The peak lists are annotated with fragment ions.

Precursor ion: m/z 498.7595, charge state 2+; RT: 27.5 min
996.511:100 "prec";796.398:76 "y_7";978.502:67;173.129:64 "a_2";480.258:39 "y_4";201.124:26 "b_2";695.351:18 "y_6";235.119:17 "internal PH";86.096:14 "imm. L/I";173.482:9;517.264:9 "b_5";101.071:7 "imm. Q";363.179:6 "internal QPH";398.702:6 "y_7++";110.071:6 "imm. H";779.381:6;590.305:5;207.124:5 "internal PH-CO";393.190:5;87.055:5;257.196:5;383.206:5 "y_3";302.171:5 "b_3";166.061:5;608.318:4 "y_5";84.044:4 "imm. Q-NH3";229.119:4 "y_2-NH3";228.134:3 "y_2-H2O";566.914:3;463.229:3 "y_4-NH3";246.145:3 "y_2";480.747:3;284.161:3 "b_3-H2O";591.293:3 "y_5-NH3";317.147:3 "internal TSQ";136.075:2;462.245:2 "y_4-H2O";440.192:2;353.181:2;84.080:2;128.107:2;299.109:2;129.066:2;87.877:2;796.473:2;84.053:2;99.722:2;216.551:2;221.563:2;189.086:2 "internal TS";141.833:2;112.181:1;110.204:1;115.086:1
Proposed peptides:
1. SLTSQPHQV, 0.99
Mods: none
Calculated mass: 995.5036 Da
Share of listed intensity explained: 75%
Protein: Ragulator complex protein LAMTOR1 (LAMTOR1, Q6IAA8)
Residues: 110-118
Species: Homo sapiens

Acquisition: Sample origin: Homo sapiens. Recorded for this sample: run type: fraction series; strain: SK-N-MC expressing HLA-A*02:01; material: cells; health: Ewing sarcoma; treatment: untreated; extract: HLA class I peptides (bb7.2 immunoprecipitation); fraction: 10. Proteolytic digestion was not part of the sample preparation. Spectra were acquired on Orbitrap Fusion.